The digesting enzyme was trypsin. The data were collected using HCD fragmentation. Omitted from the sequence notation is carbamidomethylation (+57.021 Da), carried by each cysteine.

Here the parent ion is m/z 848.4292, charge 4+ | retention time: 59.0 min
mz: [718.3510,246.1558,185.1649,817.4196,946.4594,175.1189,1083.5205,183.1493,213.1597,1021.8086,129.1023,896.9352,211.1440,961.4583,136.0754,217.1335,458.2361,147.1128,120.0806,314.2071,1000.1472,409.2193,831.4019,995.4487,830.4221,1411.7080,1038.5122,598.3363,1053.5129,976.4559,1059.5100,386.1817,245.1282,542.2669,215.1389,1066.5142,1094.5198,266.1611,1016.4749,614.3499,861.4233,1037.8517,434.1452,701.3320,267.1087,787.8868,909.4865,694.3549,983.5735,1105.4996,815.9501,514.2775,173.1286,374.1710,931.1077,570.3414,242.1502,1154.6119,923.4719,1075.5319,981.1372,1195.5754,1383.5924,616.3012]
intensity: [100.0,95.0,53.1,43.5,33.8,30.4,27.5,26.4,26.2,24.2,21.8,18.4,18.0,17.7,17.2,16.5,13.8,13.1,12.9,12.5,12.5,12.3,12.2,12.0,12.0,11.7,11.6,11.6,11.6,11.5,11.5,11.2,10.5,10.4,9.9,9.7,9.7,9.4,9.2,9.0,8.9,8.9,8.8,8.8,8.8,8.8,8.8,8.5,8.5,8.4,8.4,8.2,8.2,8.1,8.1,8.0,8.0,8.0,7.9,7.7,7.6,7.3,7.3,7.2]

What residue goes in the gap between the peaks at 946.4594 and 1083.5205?
A residue mass of 137.0589, that of histidine (H), matches the observed gap of 137.0611.

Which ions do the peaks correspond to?
y(1) = 175.12 | y(2) = 246.16 | y(4) = 458.24 | y(6) = 718.35 | y(7) = 817.42 | y(7)++ = 409.22 | y(8) = 946.46 | y(9) = 1083.52 | y(9)++ = 542.27 | y(12) = 1411.71 | y(13)++ = 787.89 | y(14)++ = 861.42 | y(15)++ = 896.94 | y(16)++ = 961.46 | b(2) = 213.16 | b(3) = 314.21 | b(5) = 598.34 | b(8) = 983.57 | b(10)++ = 614.35 | b(17)+++ = 694.35 | b(19)++ = 1154.61 | y(6)-NH3 = 701.33 | y(20)-H2O++ = 1195.58 | a(2) = 185.16 | a(5) = 570.34 | int. IT = 215.14 | int. PF-CO = 217.13 | int. PF = 245.13 | int. HK = 266.16 | int. HE = 267.11 | int. EPF = 374.17 | int. TFH = 386.18 | int. TFHK = 514.28 | int. PFELE = 616.30 | imm. F = 120.08 | imm. Y = 136.08

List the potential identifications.
VITFHKKEPFELEAFYTNLHEVPYPDAR, 90%